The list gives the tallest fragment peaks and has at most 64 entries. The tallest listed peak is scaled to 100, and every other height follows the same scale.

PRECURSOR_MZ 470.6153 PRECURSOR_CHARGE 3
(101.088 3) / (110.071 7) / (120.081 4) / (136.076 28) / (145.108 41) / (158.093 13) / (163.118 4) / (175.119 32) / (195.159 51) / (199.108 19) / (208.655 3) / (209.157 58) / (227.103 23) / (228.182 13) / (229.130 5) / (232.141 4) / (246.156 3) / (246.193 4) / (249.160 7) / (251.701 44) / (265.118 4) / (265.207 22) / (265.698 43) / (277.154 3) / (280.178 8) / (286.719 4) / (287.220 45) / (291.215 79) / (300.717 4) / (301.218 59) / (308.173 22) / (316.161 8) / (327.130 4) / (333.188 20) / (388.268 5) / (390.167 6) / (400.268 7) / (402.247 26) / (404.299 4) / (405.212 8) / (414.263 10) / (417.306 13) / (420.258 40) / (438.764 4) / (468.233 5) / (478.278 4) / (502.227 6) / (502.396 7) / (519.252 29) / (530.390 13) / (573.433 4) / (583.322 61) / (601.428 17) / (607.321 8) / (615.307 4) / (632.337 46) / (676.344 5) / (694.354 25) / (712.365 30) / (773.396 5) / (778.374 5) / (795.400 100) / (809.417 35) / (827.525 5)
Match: (itraq4)-K(itraq4)LAPEYEK(itraq4)
Reliability: very high
Molecular formula: C57[13C]9H108N13[15N]3O17
Precursor error: -3.6 ppm
Explained intensity: 53%
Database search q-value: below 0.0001
Protein's organism: Mus musculus
Measured neutral mass: 1408.824 Da
Order not shown by the fragments: none
Peaks accounted for:
mz,ion
291.215,y1
420.258,y2
583.322,y3
712.365,y4
809.417,y5
405.212,y5++
417.306,b1
209.157,b1++
530.390,b2
265.698,b2++
601.428,b3
301.218,b3++
827.525,b5
414.263,b5++
402.247,y2-H2O
694.354,y4-H2O
502.396,a2
573.433,a3
199.108,internal PE-CO
227.103,internal PE
390.167,internal PEY
136.076,immonium Y
145.108,tag ion

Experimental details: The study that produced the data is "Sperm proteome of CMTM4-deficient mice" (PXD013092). The sample under study is from Mus musculus. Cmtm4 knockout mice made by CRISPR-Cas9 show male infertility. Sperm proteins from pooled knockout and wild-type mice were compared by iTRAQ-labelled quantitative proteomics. Sample details: material: sperm; itraq mix: Cmtm4 knockout and wild type. Digested with trypsin. The experiment used Q Exactive as its mass spectrometer.